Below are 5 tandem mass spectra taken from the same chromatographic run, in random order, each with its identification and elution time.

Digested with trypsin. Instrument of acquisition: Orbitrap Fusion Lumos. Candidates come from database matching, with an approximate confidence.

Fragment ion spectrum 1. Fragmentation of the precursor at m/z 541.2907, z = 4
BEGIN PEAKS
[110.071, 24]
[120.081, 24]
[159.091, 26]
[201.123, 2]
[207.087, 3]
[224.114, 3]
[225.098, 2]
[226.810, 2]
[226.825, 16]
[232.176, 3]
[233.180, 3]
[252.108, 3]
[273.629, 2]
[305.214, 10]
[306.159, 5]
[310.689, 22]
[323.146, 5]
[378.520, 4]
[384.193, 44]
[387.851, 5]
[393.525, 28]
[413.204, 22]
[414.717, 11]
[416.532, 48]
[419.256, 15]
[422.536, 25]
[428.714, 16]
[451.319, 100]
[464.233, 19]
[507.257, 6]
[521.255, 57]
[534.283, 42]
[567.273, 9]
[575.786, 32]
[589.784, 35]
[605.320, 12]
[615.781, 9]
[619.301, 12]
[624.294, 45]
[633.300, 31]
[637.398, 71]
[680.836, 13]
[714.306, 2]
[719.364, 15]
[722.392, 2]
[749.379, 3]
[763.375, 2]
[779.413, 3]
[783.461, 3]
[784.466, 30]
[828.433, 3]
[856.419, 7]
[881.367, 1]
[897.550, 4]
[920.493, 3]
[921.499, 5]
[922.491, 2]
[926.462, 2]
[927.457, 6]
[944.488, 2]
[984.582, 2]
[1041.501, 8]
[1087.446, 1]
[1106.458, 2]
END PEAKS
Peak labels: 110.071 H immonium, 120.081 F immonium, 159.091 W immonium, 201.123 int SL, 207.087 int HS-18, 224.114 int NH-28, 225.098 int HS, 252.108 int NH, 305.214 tag ion, 310.689 y2-17^2+, 323.146 int HAN, 393.525 b9^3+, 419.256 b1, 422.536 b10^3+, 428.714 b6^2+, 451.319 y1, 464.233 b7^2+, 521.255 b8^2+, 534.283 b2, 589.784 b9^2+, 605.320 b3, 624.294 b10-18^2+, 633.300 b10^2+, 637.398 y2, 680.836 b11-18^2+, 719.364 b5, 722.392 y9^2+, 763.375 b12^2+, 779.413 y11^2+, 784.466 y3, 856.419 b6, 897.550 y4, 927.457 b7, 984.582 y5, 1041.501 b8
Peptide call: (tmtpro)-NN(deam)AGGHANHSLFWK(tmtpro)
Match probability: 0.95
Recorded at 59.5 min

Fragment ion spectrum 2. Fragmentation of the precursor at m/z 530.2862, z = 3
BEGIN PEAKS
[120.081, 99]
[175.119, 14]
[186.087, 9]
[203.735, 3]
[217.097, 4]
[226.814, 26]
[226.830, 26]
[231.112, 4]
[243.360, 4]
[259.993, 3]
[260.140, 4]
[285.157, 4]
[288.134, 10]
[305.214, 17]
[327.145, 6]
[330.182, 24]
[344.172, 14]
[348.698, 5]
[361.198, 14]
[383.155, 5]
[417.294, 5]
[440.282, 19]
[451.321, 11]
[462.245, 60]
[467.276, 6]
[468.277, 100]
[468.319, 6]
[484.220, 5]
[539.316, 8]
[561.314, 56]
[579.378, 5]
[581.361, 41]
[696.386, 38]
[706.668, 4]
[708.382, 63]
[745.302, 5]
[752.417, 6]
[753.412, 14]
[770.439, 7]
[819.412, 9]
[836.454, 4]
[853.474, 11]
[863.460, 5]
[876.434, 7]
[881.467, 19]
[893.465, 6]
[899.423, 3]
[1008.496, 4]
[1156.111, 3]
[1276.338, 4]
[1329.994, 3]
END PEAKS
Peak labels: 120.081 F immonium, 175.119 y1, 186.087 int GQ, 260.140 int TW-28, 288.134 int TW, 305.214 tag ion, 344.172 y2-17, 361.198 y2, 440.282 a1, 462.245 y3, 468.277 b1, 561.314 y4, 581.361 b2, 696.386 b3, 708.382 y5, 753.412 b4, 819.412 y6-17, 853.474 a5, 863.460 b5-18, 876.434 y7-17, 881.467 b5, 893.465 y7, 1008.496 y8
Peptide call: (tmtpro)-YIDGQFVTWR
Match probability: 0.99
Recorded at 75.6 min

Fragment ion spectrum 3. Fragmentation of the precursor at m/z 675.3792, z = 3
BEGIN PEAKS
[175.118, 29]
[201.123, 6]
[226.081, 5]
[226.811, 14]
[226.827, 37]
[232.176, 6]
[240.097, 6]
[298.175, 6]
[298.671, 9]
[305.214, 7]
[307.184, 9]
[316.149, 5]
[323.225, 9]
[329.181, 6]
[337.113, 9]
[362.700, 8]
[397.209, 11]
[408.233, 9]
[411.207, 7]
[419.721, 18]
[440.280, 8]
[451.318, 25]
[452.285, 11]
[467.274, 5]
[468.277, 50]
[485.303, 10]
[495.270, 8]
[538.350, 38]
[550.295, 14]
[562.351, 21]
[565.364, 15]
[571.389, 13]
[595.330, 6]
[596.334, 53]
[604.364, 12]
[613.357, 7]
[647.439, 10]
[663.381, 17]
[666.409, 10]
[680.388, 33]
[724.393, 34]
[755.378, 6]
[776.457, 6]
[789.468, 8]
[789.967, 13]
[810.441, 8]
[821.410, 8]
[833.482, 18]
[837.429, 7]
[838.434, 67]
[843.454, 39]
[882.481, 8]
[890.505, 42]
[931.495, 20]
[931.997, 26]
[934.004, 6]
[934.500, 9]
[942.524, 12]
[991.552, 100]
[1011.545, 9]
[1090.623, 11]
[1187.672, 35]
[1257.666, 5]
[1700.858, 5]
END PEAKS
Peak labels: 305.214 tag ion, 451.318 y1, 452.285 b1, 538.350 y2, 565.364 b2, 666.409 y3, 680.388 b3, 843.454 b4, 882.481 y5, 942.524 b5, 1011.545 b6-18, 1257.666 b8
Peptide call: (tmtpro)-FLN(deam)YVSLDTQSK(tmtpro)
Match probability: 0.99
Recorded at 82.3 min

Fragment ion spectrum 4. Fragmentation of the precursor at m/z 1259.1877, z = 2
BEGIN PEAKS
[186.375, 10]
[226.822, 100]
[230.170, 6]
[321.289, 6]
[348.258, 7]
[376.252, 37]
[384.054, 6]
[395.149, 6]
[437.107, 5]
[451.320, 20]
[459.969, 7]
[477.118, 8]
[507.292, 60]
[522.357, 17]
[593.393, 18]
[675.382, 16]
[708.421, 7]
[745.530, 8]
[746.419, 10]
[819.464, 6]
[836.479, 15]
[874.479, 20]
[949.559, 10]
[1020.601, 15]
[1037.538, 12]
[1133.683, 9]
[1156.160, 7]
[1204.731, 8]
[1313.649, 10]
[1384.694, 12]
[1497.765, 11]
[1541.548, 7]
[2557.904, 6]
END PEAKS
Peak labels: 348.258 a1, 376.252 b1, 451.320 y1, 507.292 b2, 522.357 y2, 593.393 y3, 675.382 b4, 708.421 y4, 746.419 b5, 836.479 y5, 874.479 b6, 949.559 y6, 1020.601 y7, 1037.538 b7, 1133.683 y8, 1204.731 y9, 1313.649 b9, 1384.694 b10, 1497.765 b11
Peptide call: (tmtpro)-AMPAAQYFEAIALQDAAK(tmtpro)
Match probability: 0.99
Recorded at 89.3 min

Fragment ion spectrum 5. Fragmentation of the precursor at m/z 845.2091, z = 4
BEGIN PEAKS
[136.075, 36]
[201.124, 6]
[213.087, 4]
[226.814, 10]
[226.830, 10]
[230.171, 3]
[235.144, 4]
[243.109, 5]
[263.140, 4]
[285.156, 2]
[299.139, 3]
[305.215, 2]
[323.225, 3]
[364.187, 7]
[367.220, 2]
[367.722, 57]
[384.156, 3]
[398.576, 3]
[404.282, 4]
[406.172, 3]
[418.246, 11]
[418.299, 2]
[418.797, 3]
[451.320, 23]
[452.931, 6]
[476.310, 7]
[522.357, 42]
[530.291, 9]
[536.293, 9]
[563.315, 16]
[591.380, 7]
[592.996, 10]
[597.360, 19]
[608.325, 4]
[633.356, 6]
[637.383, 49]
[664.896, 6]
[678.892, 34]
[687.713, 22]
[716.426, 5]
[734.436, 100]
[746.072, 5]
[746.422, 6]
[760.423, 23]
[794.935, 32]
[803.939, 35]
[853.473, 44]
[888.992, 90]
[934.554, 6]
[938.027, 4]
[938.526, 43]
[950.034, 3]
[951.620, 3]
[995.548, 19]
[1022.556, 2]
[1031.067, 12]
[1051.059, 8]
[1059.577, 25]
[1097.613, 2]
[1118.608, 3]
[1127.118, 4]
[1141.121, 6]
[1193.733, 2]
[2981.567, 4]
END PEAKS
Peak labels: 136.075 Y immonium, 201.124 int VT, 213.087 int PN(deam), 235.144 int YV-28, 243.109 int QN, 263.140 int YV, 285.156 int AVN, 305.215 tag ion, 364.187 int YVT, 367.722 y4^2+, 384.156 int GYY, 404.282 b1, 406.172 int QNY, 418.246 y5^2+, 418.797 b2^2+, 451.320 y1, 476.310 b3^2+, 522.357 y2, 597.360 b5^2+, 637.383 y3, 678.892 b6^2+, 716.426 y4-18, 734.436 y4, 760.423 b7^2+, 794.935 b8-18^2+, 803.939 b8^2+, 853.473 b9^2+, 888.992 b10^2+, 934.554 y6, 938.526 b11^2+, 951.620 b3, 995.548 b12^2+, 1022.556 b13-17^2+, 1031.067 b13^2+, 1051.059 b14-17^2+, 1059.577 b14^2+, 1097.613 y7
Peptide call: (tmtpro)-VK(tmtpro)DQNYYSVAVNAGYYVTPN(deam)AK(tmtpro)
Match probability: 0.99
Recorded at 72.4 min